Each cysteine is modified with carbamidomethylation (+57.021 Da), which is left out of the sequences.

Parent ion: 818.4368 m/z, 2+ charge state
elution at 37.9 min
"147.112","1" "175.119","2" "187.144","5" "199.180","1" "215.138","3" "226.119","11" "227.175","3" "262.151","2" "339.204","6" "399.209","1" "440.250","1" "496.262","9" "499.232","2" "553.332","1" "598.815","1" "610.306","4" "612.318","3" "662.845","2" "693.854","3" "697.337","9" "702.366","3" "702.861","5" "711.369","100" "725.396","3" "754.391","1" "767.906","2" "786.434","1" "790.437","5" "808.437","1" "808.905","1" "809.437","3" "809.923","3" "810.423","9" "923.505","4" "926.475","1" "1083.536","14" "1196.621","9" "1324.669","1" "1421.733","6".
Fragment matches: 175.119 [y1 +R]; 262.151 [y2 +S]; 399.209 [y3 +H]; 496.262 [y4 +P]; 610.306 [y5 +N]; 697.337 [y6 +S]; 810.423 [y7 +L]; 923.505 [y8 +L]; 1083.536 [y9 +C]; 1196.621 [y10 +I]; 598.815 [y10++]; 1324.669 [y11 +Q]; 662.845 [y11++]; 1421.733 [y12 +P]; 711.369 [y12++]; 767.906 [y13++ +L]; 215.138 [b2 +TL]; 440.250 [b4 +PQ]; 553.332 [b5 +I]; 702.366 [y12-H2O++]; 702.861 [y12-NH3++]; 808.437 [b7-H2O]; 187.144 [a2]; 809.437 [precursor-H2O++]; 809.923 [precursor-NH3++]; 199.180 [int(LL-CO)]; 226.119 [int(PQ)]; 227.175 [int(LL)]; 339.204 [int(LPQ)]; 499.232 [int(PQIC)]; 612.318 [int(PQICL)]; 725.396 [int(PQICLL)]
Leading candidate: TLPQICLLSNPHSR
Match confidence: confident, 99%
Formula: C70H118N22O21S
Theoretical neutral mass: 1634.8563 Da
Mass error: +1.7 ppm
Explained intensity: 94%
Cleavages seen: 13 of 13
Neutral mass: 1634.859 Da
Residues the ladder does not order: none

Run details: Conditions of this sample: run type: standard. Dissociation method: HCD. No biological sample was used; the peptides were synthesised.